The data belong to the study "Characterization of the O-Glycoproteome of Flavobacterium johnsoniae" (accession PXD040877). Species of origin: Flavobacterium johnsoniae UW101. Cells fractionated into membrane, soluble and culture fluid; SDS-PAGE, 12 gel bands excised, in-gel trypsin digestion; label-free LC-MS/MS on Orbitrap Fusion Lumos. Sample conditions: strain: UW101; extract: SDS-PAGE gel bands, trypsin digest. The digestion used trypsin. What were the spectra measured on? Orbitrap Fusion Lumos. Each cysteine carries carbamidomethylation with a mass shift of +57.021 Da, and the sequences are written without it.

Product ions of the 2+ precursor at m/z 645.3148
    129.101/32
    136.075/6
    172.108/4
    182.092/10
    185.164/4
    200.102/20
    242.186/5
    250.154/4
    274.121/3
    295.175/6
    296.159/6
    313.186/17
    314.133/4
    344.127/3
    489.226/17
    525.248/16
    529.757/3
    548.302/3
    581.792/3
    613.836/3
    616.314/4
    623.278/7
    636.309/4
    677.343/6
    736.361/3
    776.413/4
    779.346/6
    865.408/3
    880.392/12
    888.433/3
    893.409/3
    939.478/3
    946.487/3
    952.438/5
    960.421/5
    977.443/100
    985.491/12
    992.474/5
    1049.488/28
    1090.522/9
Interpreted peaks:
y5	616.314
y6	779.346
y7	880.392
y8	977.443
y8^2+	489.226
y9	1090.522
b2	200.102
b3	313.186
y8-NH3	960.421
b2-H2O	182.092
b3-H2O	295.175
b3-NH3	296.159
a2	172.108
p-H2O^2+	636.309
Peptide candidates:
- QAIPTM(diox)AQNQR (90%)
Calculated monoisotopic mass: 1288.6194 Da
Mass error: -3.4 ppm
Matched intensity: 56%
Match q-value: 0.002
From protein: Lipid A biosynthesis acyltransferase (Fjoh_4503, A5FBC6)
Residues: 169-179
Neutral mass: 1288.615 Da
Order taken from the database: Q1-A2, A7-R11